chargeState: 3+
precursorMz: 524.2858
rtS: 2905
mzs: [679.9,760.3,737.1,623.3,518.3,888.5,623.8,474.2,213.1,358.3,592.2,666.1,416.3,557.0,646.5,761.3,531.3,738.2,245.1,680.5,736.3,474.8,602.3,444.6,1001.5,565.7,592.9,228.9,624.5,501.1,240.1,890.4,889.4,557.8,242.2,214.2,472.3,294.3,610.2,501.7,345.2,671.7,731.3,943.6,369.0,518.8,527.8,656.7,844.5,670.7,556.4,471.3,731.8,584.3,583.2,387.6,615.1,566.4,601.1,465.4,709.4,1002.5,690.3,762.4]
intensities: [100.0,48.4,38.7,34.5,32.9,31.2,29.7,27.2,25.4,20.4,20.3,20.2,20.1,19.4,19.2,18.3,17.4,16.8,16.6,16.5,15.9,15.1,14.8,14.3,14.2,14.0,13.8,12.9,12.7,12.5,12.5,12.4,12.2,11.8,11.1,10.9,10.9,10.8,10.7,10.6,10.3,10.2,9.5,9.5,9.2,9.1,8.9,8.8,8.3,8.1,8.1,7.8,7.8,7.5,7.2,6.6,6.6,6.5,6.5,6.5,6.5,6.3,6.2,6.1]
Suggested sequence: VLIDELKNDDIQR (near certain, 99%)
Molecular formula: C67H115N19O24
Theoretical neutral mass: 1569.8362 Da
Backbone bonds with an ion: 9 of 12
Residues the ladder does not order: N8-D9, I11-R13
Assignments: 679.9 -> y11^2, 760.3 -> y6, 623.3 -> y10^2, 518.3 -> p-H2O^3, 888.5 -> y7, 213.1 -> b2, 416.3 -> y3, 761.3 -> y6 isotope, 531.3 -> y4, 736.3 -> y12^2, 444.6 -> y7^2, 1001.5 -> y8, 565.7 -> y9^2, 889.4 -> y7 isotope, 1002.5 -> y8 isotope

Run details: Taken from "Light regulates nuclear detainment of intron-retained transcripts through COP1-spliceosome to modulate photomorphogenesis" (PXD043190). The sample derives from Arabidopsis thaliana. Sample details: genotype: DCS6 overexpression (YFP tag); treatment: immunoprecipitation bait DCS6 (YFP tag). Cleaved with trypsin. The peptide ions were fragmented by HCD; the mass spectrometer was Orbitrap Fusion. Fragment m/z values are accurate only to about 0.5.